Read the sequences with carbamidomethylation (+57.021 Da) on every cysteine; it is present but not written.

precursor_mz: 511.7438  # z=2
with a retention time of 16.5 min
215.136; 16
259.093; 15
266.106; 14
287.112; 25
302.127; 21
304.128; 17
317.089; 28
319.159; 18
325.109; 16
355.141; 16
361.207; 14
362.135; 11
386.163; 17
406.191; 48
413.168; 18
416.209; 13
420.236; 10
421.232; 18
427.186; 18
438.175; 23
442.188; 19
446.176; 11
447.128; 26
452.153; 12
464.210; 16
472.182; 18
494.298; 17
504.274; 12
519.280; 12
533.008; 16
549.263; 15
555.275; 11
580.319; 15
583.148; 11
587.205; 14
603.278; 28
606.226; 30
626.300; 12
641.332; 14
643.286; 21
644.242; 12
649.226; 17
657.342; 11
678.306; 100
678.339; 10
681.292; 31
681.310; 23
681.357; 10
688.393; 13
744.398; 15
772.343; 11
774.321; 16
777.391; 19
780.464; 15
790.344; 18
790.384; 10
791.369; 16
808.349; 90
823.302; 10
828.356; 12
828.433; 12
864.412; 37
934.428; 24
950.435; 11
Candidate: TIECLSDGK
Chance of being right: 0.95
Formula: C41H71N11O17S
Bonds covered: 4 of 8
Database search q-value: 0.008
Source protein: Beta-2-glycoprotein 1 (A0A8C1P2E9)
Measured neutral mass: 1021.473 Da
Order taken from the database: T1-I2, E3-C4, D7-K9
Fragment ions: 319.16: y3 +DGK, 406.19: y4 +S, 519.28: y5 +L, 808.35: y7 +EC, 215.14: b2 +TI, 302.13: y3-NH3, 790.34: y7-H2O

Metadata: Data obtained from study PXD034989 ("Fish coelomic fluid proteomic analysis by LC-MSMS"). Enzyme used for proteolysis: trypsin. The experiment used timsTOF Pro as its mass spectrometer.